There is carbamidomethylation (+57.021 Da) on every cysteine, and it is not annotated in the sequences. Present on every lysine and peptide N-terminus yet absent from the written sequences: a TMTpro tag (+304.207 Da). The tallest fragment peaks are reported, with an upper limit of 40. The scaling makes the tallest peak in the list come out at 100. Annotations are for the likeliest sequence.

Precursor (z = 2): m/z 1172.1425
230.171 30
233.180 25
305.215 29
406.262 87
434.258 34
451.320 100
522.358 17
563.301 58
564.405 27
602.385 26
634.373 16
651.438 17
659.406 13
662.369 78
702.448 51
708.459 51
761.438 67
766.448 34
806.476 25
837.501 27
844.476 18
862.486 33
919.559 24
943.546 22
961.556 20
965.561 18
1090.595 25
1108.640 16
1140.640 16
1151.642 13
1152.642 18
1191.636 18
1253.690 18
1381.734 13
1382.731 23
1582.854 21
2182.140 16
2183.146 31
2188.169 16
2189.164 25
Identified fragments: y1 (451.320), y2 (564.405), y3 (651.438), y4 (708.459), y5 (837.501), y6 (965.561), y7 (1151.642), y9 (1381.734), b1 (434.258), b2 (563.301), b3 (662.369), b4 (761.438), b5 (862.486), b6 (961.556), b7 (1090.595), b8 (1191.636), b5-H2O (844.476), b6-H2O (943.546), a1 (406.262), a3 (634.373), whole tag (305.215), y7 isotope (1152.642), y9 isotope (1382.731)
Interpretation: EEVVTVETWQEGSLK at M+1 [90%]
Backbone bonds with an ion: 14 of 14
Protein: Glutathione S-transferase P (GSTP1, P09211)
Residues: 31-45
Protein's organism: Homo sapiens
Precursor neutral mass: 2342.270 Da (M+1 peak)
Residues the ladder does not order: none

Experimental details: The biological material was derived from Homo sapiens. Recorded for this sample: material: cells; health: childhood B cell precursor acute lymphoblastic leukemia; extract: soluble protein after heat treatment; fraction: 57. Proteins were subjected to digestion with trypsin. The peptide ions were fragmented by HCD; the mass spectrometer was Q Exactive HF.